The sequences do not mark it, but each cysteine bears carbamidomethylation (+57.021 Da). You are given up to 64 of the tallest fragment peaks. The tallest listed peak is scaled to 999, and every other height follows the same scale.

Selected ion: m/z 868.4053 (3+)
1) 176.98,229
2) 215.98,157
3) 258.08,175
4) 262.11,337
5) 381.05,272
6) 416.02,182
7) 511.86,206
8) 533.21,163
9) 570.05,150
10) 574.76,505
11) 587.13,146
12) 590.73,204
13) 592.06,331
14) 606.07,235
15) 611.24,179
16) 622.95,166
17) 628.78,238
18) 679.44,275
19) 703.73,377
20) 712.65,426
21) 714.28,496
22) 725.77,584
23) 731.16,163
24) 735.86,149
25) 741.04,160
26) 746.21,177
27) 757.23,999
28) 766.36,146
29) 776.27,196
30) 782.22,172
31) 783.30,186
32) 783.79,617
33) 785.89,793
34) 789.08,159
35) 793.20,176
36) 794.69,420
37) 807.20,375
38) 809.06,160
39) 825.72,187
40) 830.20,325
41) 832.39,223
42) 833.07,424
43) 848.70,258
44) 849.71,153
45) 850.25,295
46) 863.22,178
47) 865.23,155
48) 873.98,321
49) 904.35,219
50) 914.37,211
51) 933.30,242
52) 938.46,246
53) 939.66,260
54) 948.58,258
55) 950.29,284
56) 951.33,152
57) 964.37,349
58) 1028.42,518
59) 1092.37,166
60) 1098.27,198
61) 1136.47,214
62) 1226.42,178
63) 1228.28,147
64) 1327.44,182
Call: CATSEGAVEVEVNSPENEADALRR (90%)
Mods: only the fixed ones | Elemental formula: C104H171N33O43S | Precursor error: +0.4 ppm | Intensity explained: 15% | Backbone bonds with an ion: 8 of 23 | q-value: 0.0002 | Organism: Trichodesmium erythraeum | Neutral mass: 2602.194 Da | Stretches of unproven order: C1-S4, V10-E11, V12-N17, E18-R24
Annotated peaks: 416.02 -> y7^2+, 606.07 -> b6, 735.86 -> y13^2+, 776.27 -> b8, 830.20 -> y7 or b16^2+, 850.25 -> y15^2+, 914.37 -> y16^2+, 964.37 -> y17^2+, 1028.42 -> y19^2+, 1092.37 -> y20^2+

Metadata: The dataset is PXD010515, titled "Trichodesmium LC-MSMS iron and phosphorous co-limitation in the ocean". Sample from Trichodesmium erythraeum IMS101. The digestion used trypsin. Instrument for these spectra: Orbitrap Fusion. The fragment scans are low resolution (about ±0.5 m/z).